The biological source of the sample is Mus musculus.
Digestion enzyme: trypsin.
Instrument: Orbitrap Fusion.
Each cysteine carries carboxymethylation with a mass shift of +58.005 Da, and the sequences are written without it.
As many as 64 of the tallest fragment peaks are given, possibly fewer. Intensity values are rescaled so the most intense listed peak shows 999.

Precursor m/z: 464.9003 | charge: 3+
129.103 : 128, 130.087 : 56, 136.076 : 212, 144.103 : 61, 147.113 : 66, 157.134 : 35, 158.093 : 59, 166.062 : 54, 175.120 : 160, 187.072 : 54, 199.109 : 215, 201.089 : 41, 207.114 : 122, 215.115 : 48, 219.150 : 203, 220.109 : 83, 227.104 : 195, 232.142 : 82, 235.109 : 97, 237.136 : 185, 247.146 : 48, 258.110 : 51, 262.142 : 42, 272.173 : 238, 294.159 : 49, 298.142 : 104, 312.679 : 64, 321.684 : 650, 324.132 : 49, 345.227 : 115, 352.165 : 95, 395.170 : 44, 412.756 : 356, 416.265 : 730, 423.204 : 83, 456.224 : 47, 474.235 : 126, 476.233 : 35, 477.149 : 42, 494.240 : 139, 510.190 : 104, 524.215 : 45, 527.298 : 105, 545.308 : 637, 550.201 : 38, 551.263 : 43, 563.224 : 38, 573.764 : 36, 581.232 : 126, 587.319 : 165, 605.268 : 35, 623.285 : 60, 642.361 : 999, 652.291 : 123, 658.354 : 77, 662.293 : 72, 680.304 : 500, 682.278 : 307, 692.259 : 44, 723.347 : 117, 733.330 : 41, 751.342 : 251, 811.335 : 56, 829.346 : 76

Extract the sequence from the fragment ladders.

The 3+ precursor at m/z 464.9003 corresponds to a neutral mass of 1391.679 Da.

y ladder as read from the C-terminus, with water plus a proton (19.018) as the base:
y1 175.120: +156.102 = R
y2 232.142: +57.022 = G
y3 345.227: +113.085 = L/I
y4 416.265: +71.038 = A
y5 545.308: +129.043 = E
y6 642.361: +97.053 = P
Between the last y ion and the whole peptide (MH+): 750.33 = an unassigned stretch

b series read N-terminus first; origin at a proton (1.007):
b2 237.136: +236.129 = perhaps H + V (order unknown)
b3 294.159: +57.023 = G
b4 423.204: +129.045 = E
b5 494.240: +71.036 = A
b6 623.285: +129.045 = E
b7 680.304: +57.019 = G
b8 751.342: +71.038 = A

From these steps alone: {236.129}GEAEGAPEALGR. I and L are not distinguished.

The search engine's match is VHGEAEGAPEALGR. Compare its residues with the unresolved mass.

- VH: calculated 236.127, observed 236.129
Whole peptide: calculated 1391.679 Da, measured 1391.679.

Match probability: 99%
Identified fragments: 158.093 is y1-NH3; 175.120 is y1; 187.072 is int(GE); 199.109 is int(PE-CO); 201.089 is int(EA); 215.115 is y2-NH3; 227.104 is int(PE); 232.142 is y2; 237.136 is b2; 258.110 is int(GEA); 294.159 is b3; 298.142 is int(APE); 312.679 is y6-H2O²⁺; 321.684 is y6²⁺; 324.132 is int(HGE); 345.227 is y3; 395.170 is int(HGEA); 416.265 is y4; 423.204 is b4; 476.233 is b5-H2O; 494.240 is b5; 527.298 is y5-H2O; 545.308 is y5; 605.268 is b6-H2O; 623.285 is b6; 642.361 is y6; 662.293 is b7-H2O; 680.304 is b7; 723.347 is a8; 733.330 is b8-H2O; 751.342 is b8